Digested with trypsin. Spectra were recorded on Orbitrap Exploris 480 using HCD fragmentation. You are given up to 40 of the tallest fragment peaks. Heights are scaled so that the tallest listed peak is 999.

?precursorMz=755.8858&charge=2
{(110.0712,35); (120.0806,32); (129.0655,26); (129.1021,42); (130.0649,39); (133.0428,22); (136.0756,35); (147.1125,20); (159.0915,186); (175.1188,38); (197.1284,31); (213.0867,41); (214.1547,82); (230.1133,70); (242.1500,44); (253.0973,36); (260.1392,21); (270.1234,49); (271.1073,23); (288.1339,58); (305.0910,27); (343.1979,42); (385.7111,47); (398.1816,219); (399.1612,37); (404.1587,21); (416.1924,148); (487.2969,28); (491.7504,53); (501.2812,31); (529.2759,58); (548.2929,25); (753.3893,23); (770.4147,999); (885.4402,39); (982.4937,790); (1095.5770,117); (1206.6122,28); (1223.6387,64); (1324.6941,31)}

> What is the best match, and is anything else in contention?
1) WTQLPDPGEQLAR (confidence 99%)

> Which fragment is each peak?
159.0915 = Imm-W, 175.1188 = y1, 213.0867 = int(PD), 214.1547 = int(QL-CO), 230.1133 = int(TQ), 242.1500 = int(QL), 260.1392 = a2, 270.1234 = b2-H2O, 288.1339 = b2, 343.1979 = int(TQL), 385.7111 = y7²⁺, 398.1816 = b3-H2O, 399.1612 = b3-NH3, 416.1924 = b3, 487.2969 = y4, 491.7504 = y9²⁺, 501.2812 = a4, 529.2759 = b4, 548.2929 = y10²⁺, 753.3893 = y7-NH3, 770.4147 = y7, 885.4402 = y8, 982.4937 = y9, 1095.5770 = y10, 1206.6122 = y11-NH3, 1223.6387 = y11, 1324.6941 = y12

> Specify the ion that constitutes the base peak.
Peak m/z 770.4147 -> y7: the last 7 residues (PGEQLAR), charge 1+.